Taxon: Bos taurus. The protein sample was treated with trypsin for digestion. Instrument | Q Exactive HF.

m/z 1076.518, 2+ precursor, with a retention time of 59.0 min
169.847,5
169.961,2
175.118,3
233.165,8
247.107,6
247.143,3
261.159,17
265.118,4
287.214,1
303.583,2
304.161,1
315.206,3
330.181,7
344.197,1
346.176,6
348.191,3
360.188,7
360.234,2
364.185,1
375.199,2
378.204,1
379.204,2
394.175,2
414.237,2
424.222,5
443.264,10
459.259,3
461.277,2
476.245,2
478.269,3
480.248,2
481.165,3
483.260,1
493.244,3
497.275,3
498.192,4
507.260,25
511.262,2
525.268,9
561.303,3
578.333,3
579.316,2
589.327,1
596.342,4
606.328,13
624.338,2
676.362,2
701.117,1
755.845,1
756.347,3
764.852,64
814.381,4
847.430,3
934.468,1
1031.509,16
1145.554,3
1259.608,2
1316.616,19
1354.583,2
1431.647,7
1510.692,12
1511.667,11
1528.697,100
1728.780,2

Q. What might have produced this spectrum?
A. FLYTVPN(+0.98)GNNPSGNSLTAER
Probability: 99%

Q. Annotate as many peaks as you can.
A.
- 175.12: y1
- 233.17: a2
- 247.11: int YT-H2O
- 261.16: b2
- 265.12: int YT
- 304.16: y2
- 346.18: int YTV-H2O
- 364.19: int YTV
- 375.20: y3
- 378.20: int LYT
- 424.22: b3
- 476.25: y4
- 497.28: a4
- 498.19: int PN(+0.98)GNN
- 507.26: b4-H2O
- 525.27: b4
- 589.33: y5
- 596.34: a5
- 606.33: b5-H2O
- 624.34: b5
- 676.36: y6
- 755.85: y15-H2O++
- 756.35: y15-NH3++
- 764.85: y15++
- 814.38: y16++
- 847.43: y8
- 934.47: y9
- 1031.51: y10
- 1145.55: y11
- 1259.61: y12
- 1316.62: y13
- 1431.65: y14
- 1510.69: y15-H2O
- 1511.67: y15-NH3
- 1528.70: y15

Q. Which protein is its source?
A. Kynurenine/alpha-aminoadipate aminotransferase, mitochondrial (AADAT, Q5E9N4), residues 193 to 212.

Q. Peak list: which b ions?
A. b2, b3, b4 and b5.